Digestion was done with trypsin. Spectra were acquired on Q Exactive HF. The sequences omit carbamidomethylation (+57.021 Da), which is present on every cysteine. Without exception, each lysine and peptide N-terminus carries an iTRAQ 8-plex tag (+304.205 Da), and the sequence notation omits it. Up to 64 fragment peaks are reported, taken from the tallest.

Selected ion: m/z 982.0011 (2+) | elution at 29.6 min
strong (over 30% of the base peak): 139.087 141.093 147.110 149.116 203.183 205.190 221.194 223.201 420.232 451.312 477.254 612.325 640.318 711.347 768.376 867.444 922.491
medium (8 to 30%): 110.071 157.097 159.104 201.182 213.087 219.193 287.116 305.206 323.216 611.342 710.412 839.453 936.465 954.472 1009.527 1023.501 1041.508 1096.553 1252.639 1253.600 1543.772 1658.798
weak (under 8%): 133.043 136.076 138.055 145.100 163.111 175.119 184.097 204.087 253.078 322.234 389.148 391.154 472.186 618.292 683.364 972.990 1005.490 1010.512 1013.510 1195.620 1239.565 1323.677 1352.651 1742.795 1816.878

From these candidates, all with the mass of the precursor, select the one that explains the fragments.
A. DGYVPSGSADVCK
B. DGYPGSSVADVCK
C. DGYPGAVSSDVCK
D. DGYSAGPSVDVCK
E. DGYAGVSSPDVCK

Best fit: E

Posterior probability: 0.99
Explained peaks:
420.232: b(1)
867.444: b(6)
640.318: b(3)
768.376: b(5)
477.254: b(2)
451.312: y(1)
612.325: a(3)
922.491: y(5)
711.347: b(4)
611.342: y(2)
710.412: y(3)
1253.600: b(10)
1096.553: y(7)
954.472: b(7)
1023.501: b(8)-18
839.453: a(6)
1041.508: b(8)
157.097: internal-GV
1543.772: y(12)
1009.527: y(6)
1252.639: y(9)
936.465: b(7)-18
213.087: internal-PD
1323.677: y(10)
683.364: a(4)
972.990: precursor-18(2+)
1352.651: b(11)
133.043: C(cam) immonium
136.076: Y immonium
1013.510: a(8)
1195.620: y(8)